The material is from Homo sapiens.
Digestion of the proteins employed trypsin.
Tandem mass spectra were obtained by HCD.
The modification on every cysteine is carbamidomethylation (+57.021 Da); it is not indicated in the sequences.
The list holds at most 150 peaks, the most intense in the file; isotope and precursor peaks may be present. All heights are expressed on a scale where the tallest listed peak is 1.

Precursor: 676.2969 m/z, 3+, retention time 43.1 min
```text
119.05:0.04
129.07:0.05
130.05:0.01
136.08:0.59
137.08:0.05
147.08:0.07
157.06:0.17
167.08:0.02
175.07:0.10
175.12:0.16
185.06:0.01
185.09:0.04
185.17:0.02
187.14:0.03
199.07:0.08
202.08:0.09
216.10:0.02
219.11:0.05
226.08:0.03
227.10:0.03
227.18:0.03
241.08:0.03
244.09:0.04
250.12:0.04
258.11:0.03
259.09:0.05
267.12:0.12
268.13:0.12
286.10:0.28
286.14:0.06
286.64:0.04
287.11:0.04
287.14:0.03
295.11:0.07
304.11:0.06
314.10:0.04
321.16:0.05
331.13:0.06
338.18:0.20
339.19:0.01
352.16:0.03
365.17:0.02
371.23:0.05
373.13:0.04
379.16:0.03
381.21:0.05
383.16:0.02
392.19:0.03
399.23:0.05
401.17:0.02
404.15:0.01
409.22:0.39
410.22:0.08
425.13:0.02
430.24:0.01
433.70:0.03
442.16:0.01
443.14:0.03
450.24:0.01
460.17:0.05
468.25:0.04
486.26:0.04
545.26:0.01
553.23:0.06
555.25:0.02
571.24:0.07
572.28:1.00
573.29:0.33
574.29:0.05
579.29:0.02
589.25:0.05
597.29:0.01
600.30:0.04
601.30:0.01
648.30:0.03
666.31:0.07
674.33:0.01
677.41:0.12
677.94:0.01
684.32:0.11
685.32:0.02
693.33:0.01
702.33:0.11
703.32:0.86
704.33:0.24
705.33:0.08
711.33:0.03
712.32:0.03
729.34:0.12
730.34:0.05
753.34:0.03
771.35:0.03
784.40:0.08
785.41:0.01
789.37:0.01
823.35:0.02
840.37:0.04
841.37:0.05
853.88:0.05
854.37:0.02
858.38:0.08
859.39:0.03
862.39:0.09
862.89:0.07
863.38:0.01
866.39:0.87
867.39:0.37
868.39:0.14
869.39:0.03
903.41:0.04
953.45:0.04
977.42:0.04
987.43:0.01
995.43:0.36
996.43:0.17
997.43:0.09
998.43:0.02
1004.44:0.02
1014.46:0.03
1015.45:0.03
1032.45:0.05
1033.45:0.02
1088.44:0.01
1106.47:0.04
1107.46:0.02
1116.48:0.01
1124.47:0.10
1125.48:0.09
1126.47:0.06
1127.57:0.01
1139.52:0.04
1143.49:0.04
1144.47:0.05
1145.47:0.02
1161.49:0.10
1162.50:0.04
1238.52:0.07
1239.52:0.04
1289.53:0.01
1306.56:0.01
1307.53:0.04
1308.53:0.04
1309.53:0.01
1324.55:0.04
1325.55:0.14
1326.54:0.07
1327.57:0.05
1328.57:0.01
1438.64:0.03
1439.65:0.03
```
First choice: SSEPSTLSNEEYMYAYR (0.99)
Modifications: none | Molecular formula: C87H127N21O33S | Calculated mass: 2025.8626 Da | Error: +3.1 ppm | Backbone bonds with an ion: 14 of 16 | Species: Homo sapiens | Observed mass: 2025.869 Da | Residues whose order the peaks leave open: S5-T6
Explained peaks:
136.08 → imm. Y
137.08 → imm. Y+i
147.08 → a2
157.06 → b2-18
167.08 → internal-PS-18
175.07 → b2
175.12 → y1
185.09 → internal-PS
202.08 → internal-SN
216.10 → internal-NE-28
226.08 → internal-NE-18
227.10 → internal-EP
241.08 → internal-EE-18
244.09 → internal-NE
259.09 → internal-EE
267.12 → internal-YM-28
268.13 → internal-PST-18
286.10 → b3-18
286.14 → internal-PST
286.64 → y4^2
287.11 → b3-18+i
287.14 → y4^2+i
295.11 → internal-YM
304.11 → b3
321.16 → y2-17
331.13 → internal-SNE
338.18 → y2
339.19 → y2+i
352.16 → y5^2
373.13 → internal-NEE
383.16 → b4-18
392.19 → y3-17
399.23 → internal-PSTL
401.17 → b4
409.22 → y3
410.22 → y3+i
433.70 → y6^2
460.17 → internal-SNEE
486.26 → internal-PSTLS
555.25 → y4-17
571.24 → b6-18
572.28 → y4
573.29 → y4+i
574.29 → y4+2i
589.25 → b6
600.30 → internal-PSTLSN
601.30 → internal-PSTLSN+i
684.32 → b7-18
685.32 → b7-18+i
702.33 → b7
703.32 → y5
704.33 → y5+i
705.33 → y5+2i
771.35 → b8-18
789.37 → b8
853.88 → y14-17^2
854.37 → y14-17^2+i
862.39 → y14^2
862.89 → y14^2+i
866.39 → y6
867.39 → y6+i
868.39 → y6+2i
869.39 → y6+3i
903.41 → b9
977.42 → y7-18
995.43 → y7
996.43 → y7+i
1032.45 → b10
1033.45 → b10+i
1106.47 → y8-18
1124.47 → y8
1125.48 → y8+i
1126.47 → y8+2i
1143.49 → b11-18
1144.47 → b11-17
1145.47 → b11-17+i
1161.49 → b11
1162.50 → b11+i
1238.52 → y9
1239.52 → y9+i
1306.56 → b12-18
1307.53 → b12-17
1308.53 → b12-17+i
1309.53 → b12-17+2i
1324.55 → b12
1325.55 → y10
1438.64 → y11
1439.65 → y11+i